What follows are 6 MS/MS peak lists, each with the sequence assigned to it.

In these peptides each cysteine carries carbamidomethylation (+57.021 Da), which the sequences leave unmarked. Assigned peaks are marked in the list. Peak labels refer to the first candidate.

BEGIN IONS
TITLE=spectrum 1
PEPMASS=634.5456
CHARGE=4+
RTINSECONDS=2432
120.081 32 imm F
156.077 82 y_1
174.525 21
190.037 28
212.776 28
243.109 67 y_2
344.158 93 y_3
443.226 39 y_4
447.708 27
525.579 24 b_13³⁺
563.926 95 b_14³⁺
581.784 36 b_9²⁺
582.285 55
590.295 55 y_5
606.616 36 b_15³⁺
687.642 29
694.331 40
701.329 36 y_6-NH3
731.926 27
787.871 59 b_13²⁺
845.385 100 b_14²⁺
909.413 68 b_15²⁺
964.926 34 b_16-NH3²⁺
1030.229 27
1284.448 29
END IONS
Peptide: DQRYITNRDHSTSDQQFVTSH (prob. 90%)
Chemical formula: C105H159N35O39

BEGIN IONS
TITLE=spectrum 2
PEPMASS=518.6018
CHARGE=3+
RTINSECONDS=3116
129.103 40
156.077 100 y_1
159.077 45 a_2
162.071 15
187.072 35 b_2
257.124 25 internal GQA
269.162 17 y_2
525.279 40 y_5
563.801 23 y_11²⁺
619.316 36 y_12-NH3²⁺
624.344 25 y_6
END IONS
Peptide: DAIQSKASEVGQAIH (prob. 90%)
Chemical formula: C65H108N20O24

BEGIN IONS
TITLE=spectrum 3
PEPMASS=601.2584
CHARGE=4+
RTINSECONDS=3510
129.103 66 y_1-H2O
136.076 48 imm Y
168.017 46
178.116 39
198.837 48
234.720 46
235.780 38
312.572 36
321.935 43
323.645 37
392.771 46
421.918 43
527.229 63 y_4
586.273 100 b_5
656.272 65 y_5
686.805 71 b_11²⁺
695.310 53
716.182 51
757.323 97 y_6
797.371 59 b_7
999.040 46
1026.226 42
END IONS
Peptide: DWRAGPNVCRCCLTEGCYK (prob. 90%)
Chemical formula: C98H152N32O31S4

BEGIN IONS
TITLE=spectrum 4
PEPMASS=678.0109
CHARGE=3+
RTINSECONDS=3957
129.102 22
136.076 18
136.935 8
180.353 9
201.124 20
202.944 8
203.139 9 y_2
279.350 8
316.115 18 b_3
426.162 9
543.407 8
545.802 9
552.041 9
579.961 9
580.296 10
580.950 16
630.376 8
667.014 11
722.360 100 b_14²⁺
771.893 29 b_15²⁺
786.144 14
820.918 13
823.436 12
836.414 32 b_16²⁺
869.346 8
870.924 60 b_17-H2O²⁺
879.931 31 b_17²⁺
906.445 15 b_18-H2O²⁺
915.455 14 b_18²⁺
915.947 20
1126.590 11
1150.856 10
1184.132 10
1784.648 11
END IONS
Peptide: DEALHAHAQRTAAAVESALA (prob. 90%)
Chemical formula: C85H138N28O30

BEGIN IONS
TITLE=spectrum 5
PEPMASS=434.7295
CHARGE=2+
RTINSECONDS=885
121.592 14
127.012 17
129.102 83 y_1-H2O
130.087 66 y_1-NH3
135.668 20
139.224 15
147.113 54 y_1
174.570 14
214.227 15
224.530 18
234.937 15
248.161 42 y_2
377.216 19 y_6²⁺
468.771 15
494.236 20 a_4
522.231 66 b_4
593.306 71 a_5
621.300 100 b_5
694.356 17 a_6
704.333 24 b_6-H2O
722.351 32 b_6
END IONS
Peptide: DRSYVTK (prob. 99%)
Chemical formula: C37H61N11O13

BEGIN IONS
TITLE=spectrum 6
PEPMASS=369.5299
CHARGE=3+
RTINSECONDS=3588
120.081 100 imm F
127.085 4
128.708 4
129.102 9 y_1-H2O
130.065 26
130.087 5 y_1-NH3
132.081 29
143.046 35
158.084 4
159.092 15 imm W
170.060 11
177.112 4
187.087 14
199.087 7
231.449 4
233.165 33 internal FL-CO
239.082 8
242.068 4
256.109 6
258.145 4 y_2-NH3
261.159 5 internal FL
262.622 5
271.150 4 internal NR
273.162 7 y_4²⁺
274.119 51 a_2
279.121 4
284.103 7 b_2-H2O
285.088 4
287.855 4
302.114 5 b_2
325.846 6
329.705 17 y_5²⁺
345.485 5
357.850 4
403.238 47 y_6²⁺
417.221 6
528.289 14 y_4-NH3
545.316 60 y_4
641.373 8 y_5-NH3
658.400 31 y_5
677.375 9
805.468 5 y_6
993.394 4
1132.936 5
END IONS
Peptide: DWFLNRQK (prob. 90%)
Chemical formula: C51H75N15O13

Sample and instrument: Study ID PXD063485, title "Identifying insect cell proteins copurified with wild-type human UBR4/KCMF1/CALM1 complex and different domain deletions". This sample is of Trichoplusia ni origin. Experimental condition: strain: High Five cells; material: purified recombinant human UBR4/KCMF1/CALM1 complex with copurified insect proteins; extract: HisTrap affinity and size-exclusion purification. Proteins were subjected to digestion with Asp-N. Recorded with HCD fragmentation (instrument: Orbitrap Exploris 480).